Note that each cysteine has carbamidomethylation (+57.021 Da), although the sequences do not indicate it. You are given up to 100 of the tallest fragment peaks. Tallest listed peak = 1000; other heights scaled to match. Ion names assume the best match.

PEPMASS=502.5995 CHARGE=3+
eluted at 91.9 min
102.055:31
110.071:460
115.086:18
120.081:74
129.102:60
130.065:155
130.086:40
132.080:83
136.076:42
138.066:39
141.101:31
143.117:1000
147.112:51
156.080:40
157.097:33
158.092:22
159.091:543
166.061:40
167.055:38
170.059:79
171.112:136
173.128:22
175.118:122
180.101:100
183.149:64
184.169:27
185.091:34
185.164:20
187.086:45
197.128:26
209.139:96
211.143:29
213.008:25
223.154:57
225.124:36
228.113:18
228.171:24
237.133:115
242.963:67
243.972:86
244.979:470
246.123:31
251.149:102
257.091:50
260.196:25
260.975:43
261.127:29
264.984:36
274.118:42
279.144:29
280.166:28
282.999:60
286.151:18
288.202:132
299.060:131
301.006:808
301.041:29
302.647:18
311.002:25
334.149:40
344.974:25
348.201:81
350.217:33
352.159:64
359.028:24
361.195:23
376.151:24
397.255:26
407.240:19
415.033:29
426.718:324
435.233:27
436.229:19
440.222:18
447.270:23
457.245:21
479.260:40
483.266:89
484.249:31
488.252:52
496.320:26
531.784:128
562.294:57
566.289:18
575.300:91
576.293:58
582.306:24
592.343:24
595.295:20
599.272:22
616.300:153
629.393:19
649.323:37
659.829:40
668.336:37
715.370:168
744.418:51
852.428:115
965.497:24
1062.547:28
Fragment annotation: none made
Suggested sequence: no peptide assigned
Measured neutral mass: 1504.777 Da

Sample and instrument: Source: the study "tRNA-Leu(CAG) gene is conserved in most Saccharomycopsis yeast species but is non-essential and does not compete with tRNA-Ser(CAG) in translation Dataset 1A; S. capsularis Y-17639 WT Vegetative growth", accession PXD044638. The sample was sourced from Saccharomycopsis capsularis. Sample conditions: strain: NRRL Y-17639; genotype: wild type; material: cells; medium: YPD agar; time: vegetative growth, 3 days. Proteolysis was carried out with trypsin. Precursors were fragmented using HCD; instrument: Q Exactive.